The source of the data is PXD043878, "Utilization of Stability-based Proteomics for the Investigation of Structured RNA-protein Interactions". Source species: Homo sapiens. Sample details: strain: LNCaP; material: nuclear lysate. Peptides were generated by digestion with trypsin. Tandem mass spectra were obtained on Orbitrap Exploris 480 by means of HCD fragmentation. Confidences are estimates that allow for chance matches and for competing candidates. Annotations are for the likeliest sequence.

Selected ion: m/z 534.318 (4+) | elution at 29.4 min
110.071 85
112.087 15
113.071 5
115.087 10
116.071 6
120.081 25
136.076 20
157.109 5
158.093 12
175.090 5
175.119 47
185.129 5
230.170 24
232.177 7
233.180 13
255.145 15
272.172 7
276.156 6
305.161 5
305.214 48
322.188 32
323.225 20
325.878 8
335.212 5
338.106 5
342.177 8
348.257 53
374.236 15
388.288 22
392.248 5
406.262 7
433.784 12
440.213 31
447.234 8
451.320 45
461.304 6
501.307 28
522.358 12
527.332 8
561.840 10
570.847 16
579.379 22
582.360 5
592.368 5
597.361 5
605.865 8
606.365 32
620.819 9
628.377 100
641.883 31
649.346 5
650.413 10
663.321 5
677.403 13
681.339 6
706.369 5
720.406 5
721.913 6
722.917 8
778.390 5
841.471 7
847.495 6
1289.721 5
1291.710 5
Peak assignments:
ion	m/z
y1	451.320
y2	522.358
y3	579.379
y4	650.413
b5++	527.332
b6++	570.847
b7++	606.365
b8++	641.883
b9++	677.403
b6-H2O++	561.840
b7-H2O++	597.361
whole tag	305.214
Possible peptides:
- [+304.2071]-K[+304.2071]STAGSAAAMAGAK[+304.2071], 99%
Modifications: a TMTpro tag on the N-terminus, a TMTpro tag on K1 and a TMTpro tag on K14
Formula: C73[13C]21H163N19[15N]6O27S
Calculated monoisotopic mass: 2133.2398 Da
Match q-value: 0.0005
Source protein: Chromatin-remodeling ATPase INO80 (INO80, Q9ULG1)
Protein's organism: Homo sapiens
Observed mass: 2133.243 Da